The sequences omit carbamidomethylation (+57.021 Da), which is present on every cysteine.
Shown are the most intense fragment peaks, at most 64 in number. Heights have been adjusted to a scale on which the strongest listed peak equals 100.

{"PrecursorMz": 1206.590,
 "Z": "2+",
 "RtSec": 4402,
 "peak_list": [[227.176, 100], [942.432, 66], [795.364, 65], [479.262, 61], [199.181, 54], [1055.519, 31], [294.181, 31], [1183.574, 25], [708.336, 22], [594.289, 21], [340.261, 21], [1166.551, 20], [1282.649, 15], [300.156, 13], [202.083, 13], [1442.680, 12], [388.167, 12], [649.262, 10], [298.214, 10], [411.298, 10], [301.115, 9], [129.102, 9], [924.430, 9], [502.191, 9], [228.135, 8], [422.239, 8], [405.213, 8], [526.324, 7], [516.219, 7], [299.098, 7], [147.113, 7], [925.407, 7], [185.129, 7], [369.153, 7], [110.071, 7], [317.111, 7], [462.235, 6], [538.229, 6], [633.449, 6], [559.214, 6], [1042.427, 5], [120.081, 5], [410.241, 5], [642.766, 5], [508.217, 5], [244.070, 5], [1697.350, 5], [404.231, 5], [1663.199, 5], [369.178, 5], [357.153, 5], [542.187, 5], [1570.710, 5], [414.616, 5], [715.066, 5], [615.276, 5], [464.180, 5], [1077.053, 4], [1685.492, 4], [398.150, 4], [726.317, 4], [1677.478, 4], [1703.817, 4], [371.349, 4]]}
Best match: ILIADSNNQCVQIFSNDGQFK picked at isotope +1 (0.90)
Chemical formula: C104H163N29O35S; Calculated monoisotopic mass: 2410.1587 Da; Explained intensity: 83%; Bond coverage: 16 of 20; Source protein: Tripartite motif-containing protein 2 (TRIM2, Q9C040); Protein's organism: Homo sapiens; Measured neutral mass: 2411.165 Da (M+1 peak); Order not fixed by the main ion series: S6-Q9
Identified fragments: 120.081 is Imm-F, 129.102 is y1-H2O, 147.113 is y1, 185.129 is internal-IA, 199.181 is a2, 202.083 is internal-SN, 227.176 is b2, 228.135 is internal-VQ, 294.181 is y2, 298.214 is internal-LIA, 299.098 is internal-DSN-H2O, 300.156 is internal-IAD, 301.115 is internal-DGQ, 317.111 is internal-DSN, 340.261 is b3, 357.153 is internal-NNQ, 388.167 is internal-QCV, 404.231 is y3-H2O, 405.213 is y3-NH3, 411.298 is b4, 422.239 is y3, 462.235 is y4-NH3, 464.180 is internal-FSND, 479.262 is y4, 526.324 is b5, 594.289 is y5, 708.336 is y6, 795.364 is y7, 924.430 is y8-H2O, 925.407 is y8-NH3, 942.432 is y8, 1055.519 is y9, 1166.551 is y10-NH3, 1183.574 is y10, 1282.649 is y11, 1442.680 is y12

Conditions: Material from Homo sapiens was analysed. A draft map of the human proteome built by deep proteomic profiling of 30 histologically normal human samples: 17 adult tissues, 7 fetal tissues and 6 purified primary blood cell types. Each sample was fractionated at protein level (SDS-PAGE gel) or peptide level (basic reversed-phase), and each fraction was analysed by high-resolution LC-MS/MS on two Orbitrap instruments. Experimental condition: clinical group: histologically normal; time: adult; material: frontal cortex; extract: SDS-PAGE gel protein fractionation; method: gel fractionation, LTQ Orbitrap Elite; fraction: 12. Protein digestion was performed with trypsin. Frag. method: HCD.